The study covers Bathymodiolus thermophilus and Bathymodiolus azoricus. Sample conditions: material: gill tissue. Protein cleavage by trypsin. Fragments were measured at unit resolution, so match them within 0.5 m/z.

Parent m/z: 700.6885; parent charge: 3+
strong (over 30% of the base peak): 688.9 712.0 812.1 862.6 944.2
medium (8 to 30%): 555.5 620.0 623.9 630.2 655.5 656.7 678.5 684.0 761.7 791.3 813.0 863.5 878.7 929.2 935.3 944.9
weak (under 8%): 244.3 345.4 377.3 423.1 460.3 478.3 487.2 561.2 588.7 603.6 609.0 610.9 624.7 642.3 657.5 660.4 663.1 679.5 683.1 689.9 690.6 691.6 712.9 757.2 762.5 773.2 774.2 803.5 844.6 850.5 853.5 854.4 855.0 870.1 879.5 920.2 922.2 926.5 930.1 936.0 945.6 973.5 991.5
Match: GGVYTTVIAEHQQQGWTPK
Match confidence: 99%
Other possibilities: -
Modifications: none; Molecular formula: C94H142N26O29; Error: +0.0 ppm; Bonds covered: 9 of 18; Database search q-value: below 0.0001; Order not shown by the fragments: G1-V3, A9-E10, H11-W16, P18-K19
Labelled peaks: 244.3 (y2) | 345.4 (y3) | 377.3 (b4) | 460.3 (b5-H2O) | 478.3 (b5) | 555.5 (y9(2+)) | 620.0 (y10(2+) or b12-H2O(2+)) | 655.5 (y11(2+)) | 660.4 (b7-H2O) | 678.5 (b7) | 679.5 (b7 iso1) | 684.0 (b13-H2O(2+)) | 712.0 (y12(2+)) | 761.7 (y13(2+)) | 791.3 (b8) | 812.1 (y14(2+)) | 862.6 (y15(2+) or b9) | 878.7 (b16(2+)) | 929.2 (b17(2+)) | 935.3 (y16-H2O(2+)) | 944.2 (y16(2+)) | 991.5 (b10)